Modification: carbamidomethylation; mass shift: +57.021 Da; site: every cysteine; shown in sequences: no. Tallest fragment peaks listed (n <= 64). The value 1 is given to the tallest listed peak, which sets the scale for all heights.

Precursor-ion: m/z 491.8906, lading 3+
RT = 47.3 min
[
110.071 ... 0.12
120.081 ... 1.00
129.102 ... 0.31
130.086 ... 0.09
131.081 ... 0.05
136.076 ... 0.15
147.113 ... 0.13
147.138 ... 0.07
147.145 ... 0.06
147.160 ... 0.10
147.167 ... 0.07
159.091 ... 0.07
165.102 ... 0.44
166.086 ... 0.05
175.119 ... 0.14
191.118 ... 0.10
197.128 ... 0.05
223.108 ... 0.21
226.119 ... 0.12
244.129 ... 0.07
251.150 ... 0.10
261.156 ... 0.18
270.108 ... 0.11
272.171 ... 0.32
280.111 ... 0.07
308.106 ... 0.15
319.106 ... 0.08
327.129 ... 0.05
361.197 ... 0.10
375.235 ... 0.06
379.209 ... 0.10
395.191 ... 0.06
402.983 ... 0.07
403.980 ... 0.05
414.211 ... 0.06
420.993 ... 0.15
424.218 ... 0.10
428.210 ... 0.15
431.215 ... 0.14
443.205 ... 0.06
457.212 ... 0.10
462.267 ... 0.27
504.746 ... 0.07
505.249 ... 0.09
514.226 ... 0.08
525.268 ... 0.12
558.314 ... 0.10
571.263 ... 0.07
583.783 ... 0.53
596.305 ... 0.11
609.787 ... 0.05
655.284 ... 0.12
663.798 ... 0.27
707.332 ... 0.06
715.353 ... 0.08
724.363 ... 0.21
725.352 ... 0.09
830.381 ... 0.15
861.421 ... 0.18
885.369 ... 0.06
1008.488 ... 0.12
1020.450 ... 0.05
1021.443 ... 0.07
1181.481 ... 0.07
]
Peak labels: 147.113 y1 +K; 261.156 y2 +N; 131.081 y2(2+); 424.218 y3 +Y; 525.268 y4 +T; 596.305 y5 +A; 724.363 y6 +Q; 861.421 y7 +H; 431.215 y7(2+); 1008.488 y8 +F; 504.746 y8(2+); 583.783 y10(2+) +SA; 663.798 y11(2+) +C; 308.106 b2 +FC; 129.102 y1-H2O; 130.086 y1-NH3; 244.129 y2-NH3; 707.332 y6-NH3; 280.111 a2; 319.106 internal-CSA; 443.205 internal-SAFH; 110.071 imm(H); 120.081 imm(F); 136.076 imm(Y)
First choice: FCSAFHQATYNK
Certainty: almost certain, 99%
Alternative assignments: none close
PTMs: only the fixed ones; Chemical formula: C66H92N18O19S; Calculated monoisotopic mass: 1472.6507 Da; Intensity explained: 50%; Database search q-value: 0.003; Protein match: DNA (cytosine-5)-methyltransferase 3A (DNMT3A, Q9Y6K1); Protein positions: 350-361; Organism: Homo sapiens; Precursor neutral mass: 1472.650 Da

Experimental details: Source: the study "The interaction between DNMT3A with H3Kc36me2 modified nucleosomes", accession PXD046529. Organism of origin: Homo sapiens. Cross-linking mass spectrometry of recombinant DNMT3A1 (residues 1-427) bound to H3Kc36me2-modified nucleosomes, to map the interfaces between the methyltransferase and the nucleosome. All runs come from one cross-linked complex and are repeat injections or replicates, with no condition groups. The sample: material: recombinant DNMT3A1 (1-427) in complex with H3Kc36me2 nucleosomes; treatment: EDC/sulfo-NHS cross-linking; extract: gel bands above DNMT3A1 1-427, tryptic digest. Proteins were digested with trypsin. The instrument used was Orbitrap Fusion Lumos.